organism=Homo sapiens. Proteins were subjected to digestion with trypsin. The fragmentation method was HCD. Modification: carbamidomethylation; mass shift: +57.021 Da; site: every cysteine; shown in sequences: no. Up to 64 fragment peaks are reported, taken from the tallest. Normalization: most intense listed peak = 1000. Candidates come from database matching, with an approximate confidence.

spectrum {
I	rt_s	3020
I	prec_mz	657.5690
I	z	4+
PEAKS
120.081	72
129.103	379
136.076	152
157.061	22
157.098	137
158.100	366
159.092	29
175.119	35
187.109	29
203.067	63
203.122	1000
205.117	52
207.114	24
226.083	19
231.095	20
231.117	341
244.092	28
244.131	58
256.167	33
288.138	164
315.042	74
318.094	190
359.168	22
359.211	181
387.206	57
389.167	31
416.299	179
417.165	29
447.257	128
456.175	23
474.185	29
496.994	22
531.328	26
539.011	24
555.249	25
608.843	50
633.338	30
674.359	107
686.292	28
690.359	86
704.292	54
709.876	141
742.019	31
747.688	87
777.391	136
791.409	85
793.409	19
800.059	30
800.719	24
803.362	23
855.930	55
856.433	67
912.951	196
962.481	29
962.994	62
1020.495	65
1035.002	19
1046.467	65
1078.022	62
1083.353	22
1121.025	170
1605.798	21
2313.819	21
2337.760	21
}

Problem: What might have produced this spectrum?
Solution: MVGVSDDVNEYAMALRDTEDKLR (prob. 99%)

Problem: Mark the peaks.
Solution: 175.119: y1 | 416.299: y3 | 531.328: y4 | 608.843: y10++ | 674.359: y11++ | 709.876: y12++ | 791.409: y13++ | 855.930: y14++ | 912.951: y15++ | 962.481: y16++ | 1121.025: y19++ | 747.688: y19+++ | 231.117: b2 | 288.138: b3 | 387.206: b4 | 704.292: b7 | 803.362: b8 | 203.122: a2 | 359.211: a4 | 129.103: int VG-CO | 157.098: int VG | 187.109: int VS | 203.067: int SD | 226.083: int NE-H2O | 244.092: int NE | 244.131: int DK | 256.167: int VGV | 318.094: int SDD | 417.165: int VSDD | 136.076: immonium Y | 856.433: y14++ 13C

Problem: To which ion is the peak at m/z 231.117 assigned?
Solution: The m/z 231.117 peak is b2, meaning the first 2 residues (MV), charge 1+.

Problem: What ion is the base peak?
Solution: m/z 203.122, ion a2, the first 2 residues (MV), charge 1+, minus CO.

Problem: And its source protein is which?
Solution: E3 ubiquitin-protein ligase RNF123 (RNF123, Q5XPI4), residues 769 to 791.

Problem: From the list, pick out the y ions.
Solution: y1, y3, y4, y10, y11, y12, y13, y14, y15, y16 and y19.